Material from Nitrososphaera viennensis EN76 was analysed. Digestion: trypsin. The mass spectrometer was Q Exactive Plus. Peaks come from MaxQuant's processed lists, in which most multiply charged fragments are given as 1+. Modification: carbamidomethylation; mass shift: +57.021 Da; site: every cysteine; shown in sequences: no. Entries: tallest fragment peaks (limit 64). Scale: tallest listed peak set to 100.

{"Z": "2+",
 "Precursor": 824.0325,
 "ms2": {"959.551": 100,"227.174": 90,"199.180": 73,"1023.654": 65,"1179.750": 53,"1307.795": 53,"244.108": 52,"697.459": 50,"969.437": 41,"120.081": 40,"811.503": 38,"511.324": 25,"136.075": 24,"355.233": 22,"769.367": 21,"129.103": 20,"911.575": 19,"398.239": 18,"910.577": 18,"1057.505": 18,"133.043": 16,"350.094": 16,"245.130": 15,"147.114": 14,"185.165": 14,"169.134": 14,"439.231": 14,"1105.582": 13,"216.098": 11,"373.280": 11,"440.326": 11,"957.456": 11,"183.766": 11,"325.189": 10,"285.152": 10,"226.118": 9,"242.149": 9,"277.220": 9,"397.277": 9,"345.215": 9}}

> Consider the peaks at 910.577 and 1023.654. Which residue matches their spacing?
The residue mass of leucine or isoleucine (L/I) is 113.084, which matches the gap of 113.077.

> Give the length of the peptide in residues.
Residue count: 16.

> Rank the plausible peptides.
LLIGAGVLVNPQVLLK 99%

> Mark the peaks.
227.174 = b2 | 199.180 = a2 | 1023.654 = y9 | 1179.750 = y11 | 1307.795 = y13 | 697.459 = y6 | 811.503 = y7 | 355.233 = LIGA internal | 129.103 = y1-H2O | 911.575 = y8 iso1 | 910.577 = y8 | 147.114 = y1 | 439.231 = VNPQ internal | 373.280 = y3 | 325.189 = PQV internal | 226.118 = PQ internal | 242.149 = IGA internal | 397.277 = b4

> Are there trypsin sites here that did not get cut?
Zero.